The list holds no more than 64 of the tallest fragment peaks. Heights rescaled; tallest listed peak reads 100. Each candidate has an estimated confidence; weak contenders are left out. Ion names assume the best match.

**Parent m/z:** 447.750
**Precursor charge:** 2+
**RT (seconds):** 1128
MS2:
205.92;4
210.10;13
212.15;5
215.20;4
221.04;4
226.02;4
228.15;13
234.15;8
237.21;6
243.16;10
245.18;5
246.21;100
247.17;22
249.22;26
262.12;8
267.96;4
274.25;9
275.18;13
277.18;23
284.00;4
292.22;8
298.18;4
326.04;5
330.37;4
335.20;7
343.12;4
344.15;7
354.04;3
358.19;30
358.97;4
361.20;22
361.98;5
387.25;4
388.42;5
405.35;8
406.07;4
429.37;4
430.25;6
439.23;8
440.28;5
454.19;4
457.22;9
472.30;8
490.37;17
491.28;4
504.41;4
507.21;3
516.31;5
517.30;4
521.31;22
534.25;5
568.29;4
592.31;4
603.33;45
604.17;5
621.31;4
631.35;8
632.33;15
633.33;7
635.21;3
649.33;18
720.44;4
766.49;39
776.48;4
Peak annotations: y2 +VK = 246.21 | y3 +D = 361.20 | y4 +E = 490.37 | y5 +L = 603.33 | y6 +Y = 766.49 | b2 +KY = 292.22 | b3 +L = 405.35 | b4 +E = 534.25 | b5 +D = 649.33 | y2-H2O = 228.15 | y4-H2O = 472.30 | b2-H2O = 274.25 | b2-NH3 = 275.18 | b3-H2O = 387.25 | b4-H2O = 516.31 | b5-H2O = 631.35 | b5-NH3 = 632.33 | a6 = 720.44 | y4 M+1 = 491.28 | y5 M+1 = 604.17 | b5-NH3 M+1 = 633.33
Sequence: KYLEDVK (0.99)
Molecular formula: C41H67N9O13
Calculated monoisotopic mass: 893.4858 Da
Backbone bonds with an ion: 5 of 6
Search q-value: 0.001
Protein: Hamartin (TSC1, Q92574)
Organism: Homo sapiens
Stretches of unproven order: V6-K7

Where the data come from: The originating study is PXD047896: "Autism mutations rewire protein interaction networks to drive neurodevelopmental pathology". organism=Homo sapiens. Conditions of this sample: method: Orbitrap Fusion Lumos, label-free. The protein sample was treated with trypsin for digestion. Fragmentation used: HCD. Fragment m/z values are accurate only to about 0.5.